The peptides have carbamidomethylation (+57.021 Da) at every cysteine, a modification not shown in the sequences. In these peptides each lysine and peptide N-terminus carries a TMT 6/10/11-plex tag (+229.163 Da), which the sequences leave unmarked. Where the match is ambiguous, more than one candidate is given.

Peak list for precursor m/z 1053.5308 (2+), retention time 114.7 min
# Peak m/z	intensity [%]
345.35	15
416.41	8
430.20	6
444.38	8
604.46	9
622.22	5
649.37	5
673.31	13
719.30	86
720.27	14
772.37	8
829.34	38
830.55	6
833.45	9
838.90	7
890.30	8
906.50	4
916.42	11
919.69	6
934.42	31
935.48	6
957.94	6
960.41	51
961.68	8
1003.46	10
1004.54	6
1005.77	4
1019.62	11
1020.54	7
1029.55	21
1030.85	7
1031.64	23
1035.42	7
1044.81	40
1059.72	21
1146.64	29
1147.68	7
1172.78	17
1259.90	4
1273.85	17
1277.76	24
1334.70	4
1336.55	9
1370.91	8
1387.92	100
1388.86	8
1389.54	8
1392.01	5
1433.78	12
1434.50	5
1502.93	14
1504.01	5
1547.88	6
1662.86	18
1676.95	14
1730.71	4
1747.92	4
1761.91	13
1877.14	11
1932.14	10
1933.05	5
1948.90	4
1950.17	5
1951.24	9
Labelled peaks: {"430.20": "y4", "673.31": "y6 +NE", "772.37": "y7 +V", "829.34": "y8 +G", "960.41": "y9 +M", "1059.72": "y10 +V", "1172.78": "y11 +I", "1273.85": "y12 +T", "1387.92": "y13 +N", "1502.93": "y14 +D", "1662.86": "y15 +C", "1761.91": "y16 +V", "345.35": "b1 +D", "444.38": "b2 +V", "604.46": "b3 +C", "719.30": "b4 +D", "833.45": "b5 +N", "934.42": "b6 +T", "1146.64": "b8 +IV", "1277.76": "b9 +M", "1334.70": "b10 +G", "1433.78": "b11 +V", "1547.88": "b12 +N", "1676.95": "b13 +E", "1747.92": "b14 +A", "1932.14": "b16 +AL", "1370.91": "y13-NH3", "916.42": "b6-H2O", "1029.55": "b7-H2O", "1259.90": "b9-H2O", "1730.71": "b14-NH3", "416.41": "a2", "906.50": "a6", "1019.62": "a7", "1044.81": "precursor-H2O^2", "720.27": "b4 iso1", "935.48": "b6 iso1", "1147.68": "b8 iso1", "1388.86": "y13 iso1", "1504.01": "y14 iso1", "1933.05": "b16 iso1"}
Candidates, best first: {"DVCDNTIVMGVNEAALR": 0.99}
Mods: only the fixed ones; Molecular formula: C84[13C]4H149N24[15N]O30S2; Precursor mass error: +1.1 ppm; Matched intensity: 81%; Backbone bonds with an ion: 15 of 16; Source protein: Glyceraldehyde-3-phosphate dehydrogenase (GAPDH3, A0SNX1); Species: Paratrimastix pyriformis; Observed mass: 2105.047 Da

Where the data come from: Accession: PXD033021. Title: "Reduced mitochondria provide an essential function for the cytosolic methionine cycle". The sample under study is from Paratrimastix pyriformis. Experimental condition: material: cells; tmt channels: differential centrifugation subcellular fractions (LOPIT). Protein cleavage by trypsin. MS2 spectra: CID, acquired on Orbitrap Fusion. Fragment masses are of low resolution, good to about 0.5 m/z.